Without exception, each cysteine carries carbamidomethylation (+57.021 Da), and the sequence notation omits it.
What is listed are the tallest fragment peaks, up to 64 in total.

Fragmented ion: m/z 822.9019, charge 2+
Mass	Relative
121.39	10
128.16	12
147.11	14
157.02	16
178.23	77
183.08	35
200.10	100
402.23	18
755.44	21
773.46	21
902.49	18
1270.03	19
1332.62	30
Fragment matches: 200.10: b2 | 183.08: b2-NH3 | 1332.62: y12 | 755.44: y7-H2O | 902.49: y8 | 147.11: y1
Proposed sequence: AQLDDAEEEAAELLK [0.90]
PTMs: none
Formula: C69H113N17O29
Calculated monoisotopic mass: 1643.7890 Da
Matched intensity: 56%
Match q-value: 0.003
Measured neutral mass: 1643.789 Da
Residues the ladder does not order: A1-Q2, D4-E7, E8-L14

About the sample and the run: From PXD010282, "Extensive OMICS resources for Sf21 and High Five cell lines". The study's record names Spodoptera frugiperda and Trichoplusia ni. Recorded for this sample: strain: High Five; material: cells; extract: tryptic peptides, high pH reversed-phase prefractionated; method: MaxQuant Andromeda peak list, HCD FTMS. The protease used was trypsin. Note that fragments of known charge are reported as if singly charged.